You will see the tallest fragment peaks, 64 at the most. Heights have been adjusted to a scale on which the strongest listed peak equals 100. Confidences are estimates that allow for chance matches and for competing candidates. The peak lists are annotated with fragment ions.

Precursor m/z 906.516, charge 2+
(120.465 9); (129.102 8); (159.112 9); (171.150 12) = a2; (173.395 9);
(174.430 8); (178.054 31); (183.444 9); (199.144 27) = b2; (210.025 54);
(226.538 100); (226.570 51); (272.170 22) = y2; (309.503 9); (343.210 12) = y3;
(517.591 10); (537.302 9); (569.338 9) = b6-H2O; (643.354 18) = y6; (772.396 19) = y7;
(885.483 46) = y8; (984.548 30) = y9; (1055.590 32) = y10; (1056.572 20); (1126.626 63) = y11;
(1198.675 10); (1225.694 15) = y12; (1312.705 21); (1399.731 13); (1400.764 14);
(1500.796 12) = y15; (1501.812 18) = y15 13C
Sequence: VVITSSVAAVLETQAAPR, probability 0.99
Modifications: none; Elemental formula: C79H138N22O26; Calculated monoisotopic mass: 1811.0153 Da; Intensity explained: 46%; Precursor neutral mass: 1811.017 Da; Residues the ladder does not order: T4-S6, T13-A15, P17-R18

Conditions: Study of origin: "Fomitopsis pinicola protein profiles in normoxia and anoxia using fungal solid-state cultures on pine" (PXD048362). The sample analysed here came from Fomitopsis pinicola. For digestion, trypsin was used. Run on Orbitrap Exploris 480.